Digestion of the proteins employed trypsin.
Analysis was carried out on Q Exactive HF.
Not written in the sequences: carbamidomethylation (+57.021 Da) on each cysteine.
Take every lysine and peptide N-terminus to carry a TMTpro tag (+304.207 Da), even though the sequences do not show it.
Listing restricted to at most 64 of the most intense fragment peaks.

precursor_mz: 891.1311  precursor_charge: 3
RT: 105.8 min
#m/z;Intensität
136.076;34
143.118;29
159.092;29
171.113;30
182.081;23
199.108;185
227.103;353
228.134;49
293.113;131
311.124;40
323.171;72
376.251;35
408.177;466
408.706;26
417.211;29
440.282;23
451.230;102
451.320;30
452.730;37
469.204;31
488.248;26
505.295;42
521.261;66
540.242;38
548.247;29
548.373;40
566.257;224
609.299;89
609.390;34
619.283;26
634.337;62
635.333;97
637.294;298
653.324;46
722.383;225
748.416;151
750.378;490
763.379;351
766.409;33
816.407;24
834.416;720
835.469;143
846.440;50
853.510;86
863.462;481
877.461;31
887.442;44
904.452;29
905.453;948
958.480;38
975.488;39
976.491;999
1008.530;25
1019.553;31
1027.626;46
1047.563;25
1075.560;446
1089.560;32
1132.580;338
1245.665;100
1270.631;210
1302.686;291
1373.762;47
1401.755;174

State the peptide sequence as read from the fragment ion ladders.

The precursor ion (m/z 891.1311, charge 3+) has a neutral mass of 2670.371 Da.

Reading from the C-terminal end, the y series starts at water plus a proton (19.018):
y1 182.081: +163.063 = Y
y2 311.124: +129.043 = E
y3 408.177: +97.053 = P
y4 521.261: +113.084 = L/I
y? 1270.631: +749.370 = a stretch of undetermined residues
MH+ exceeds the last y ion by 1400.75, corresponding to a stretch of undetermined residues

The b ladder begins at 1.007 (a proton) and is read from the N-terminus:
b1 376.251: +375.244 = A with the terminal +304.21
b2 505.295: +129.044 = E
b3 634.337: +129.042 = E
b4 763.379: +129.042 = E
b5 834.416: +71.037 = A
b6 905.453: +71.037 = A
b7 976.491: +71.038 = A
b8 1075.560: +99.069 = V
b9 1132.580: +57.020 = G
b10 1245.665: +113.085 = L/I
b11 1302.686: +57.021 = G
b12 1401.755: +99.069 = V

The steps fix AEEEAAAVGLGV(749.370 Da)LPEY, where a mass stands for residues that they leave open. I and L are not distinguished.

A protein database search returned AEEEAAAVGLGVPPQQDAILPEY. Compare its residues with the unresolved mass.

PPQQDAI weighs 749.371, for the gap of 749.370.
Total: 2670.371 Da calculated, 2670.371 Da from the precursor.

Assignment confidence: very high, 99%
Ion assignments: [(182.08, "y1"), (311.12, "y2"), (408.18, "y3"), (521.26, "y4"), (1270.63, "y11"), (376.25, "b1"), (505.30, "b2"), (634.34, "b3"), (763.38, "b4"), (834.42, "b5"), (905.45, "b6"), (976.49, "b7"), (1075.56, "b8"), (1132.58, "b9"), (1245.67, "b10"), (1302.69, "b11"), (1401.76, "b12"), (293.11, "y2-H2O"), (816.41, "b5-H2O"), (887.44, "b6-H2O"), (958.48, "b7-H2O"), (877.46, "a6"), (1047.56, "a8"), (1373.76, "a12"), (143.12, "internal AV-CO"), (171.11, "internal AV"), (199.11, "internal PE-CO"), (227.10, "internal PE"), (228.13, "internal AVG"), (323.17, "internal PPQ"), (451.23, "internal PPQQ"), (469.20, "internal PQQD"), (540.24, "internal PQQDA"), (566.26, "internal PPQQD"), (637.29, "internal PPQQDA"), (653.32, "internal PQQDAI"), (136.08, "immonium Y")]